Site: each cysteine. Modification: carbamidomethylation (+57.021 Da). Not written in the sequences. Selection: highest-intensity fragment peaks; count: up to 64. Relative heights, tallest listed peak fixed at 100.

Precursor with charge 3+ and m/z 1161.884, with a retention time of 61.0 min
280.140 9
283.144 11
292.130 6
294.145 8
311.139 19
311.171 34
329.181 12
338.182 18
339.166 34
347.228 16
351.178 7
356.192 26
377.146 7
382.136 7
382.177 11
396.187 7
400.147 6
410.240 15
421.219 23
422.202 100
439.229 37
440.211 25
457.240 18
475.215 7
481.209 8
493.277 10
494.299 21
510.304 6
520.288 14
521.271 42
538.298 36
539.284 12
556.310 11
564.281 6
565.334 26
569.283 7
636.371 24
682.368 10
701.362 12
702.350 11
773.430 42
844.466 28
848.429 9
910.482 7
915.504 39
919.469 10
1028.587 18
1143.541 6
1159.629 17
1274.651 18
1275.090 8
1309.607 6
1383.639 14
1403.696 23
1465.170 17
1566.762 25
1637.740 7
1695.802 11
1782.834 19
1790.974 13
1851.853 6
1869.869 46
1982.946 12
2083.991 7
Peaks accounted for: 347.23 = y3+ +LSK; 494.30 = y4+ +F; 565.33 = y5+ +A; 636.37 = y6+ +A; 773.43 = y7+ +H; 844.47 = y8+ +A; 915.50 = y9+ +A; 1028.59 = y10+ +L; 1159.63 = y11+ +M; 1274.65 = y12+ +D; 1403.70 = y13+ +E; 702.35 = y13++; 1566.76 = y14+ +Y; 1695.80 = y15+ +E; 1782.83 = y16+ +S; 1869.87 = y17+ +S; 1982.95 = y18+ +I; 2083.99 = y19+ +T; 1309.61 = y24++; 356.19 = b3+ +QVQ; 457.24 = b4+ +T; 556.31 = b5+ +V; 1851.85 = y17-H2O+; 338.18 = b3-H2O+; 339.17 = b3-NH3+; 439.23 = b4-H2O+; 440.21 = b4-NH3+; 538.30 = b5-H2O+; 539.28 = b5-NH3+; 701.36 = b6-H2O+; 848.43 = b7-H2O+; 919.47 = b8-H2O+; 280.14 = AAH internal; 283.14 = YF-CO internal; 311.14 = YF internal; 311.17 = VQT-H2O internal; 329.18 = VQT internal; 351.18 = AAHA internal; 377.15 = FDN internal; 382.18 = YFA internal; 481.21 = FAFD internal
Proposed peptides: {"QVQTVYFAFDNSTISSEYEDMLAAHAAFLSK": 0.99}
Elemental formula: C157H231N37O51S
Matched intensity: 69%
Protein: Peptidoglycan-associated lipoprotein (pal, B6EGK4)
Position in protein: 79-109
Precursor neutral mass: 3482.630 Da
Stretches of unproven order: Q1-Q3, Y6-F7, A8-S12, L29-K31

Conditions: The biological material was derived from Aliivibrio salmonicida LFI1238. The protein sample was treated with trypsin for digestion. Spectra were recorded on Q Exactive using HCD fragmentation.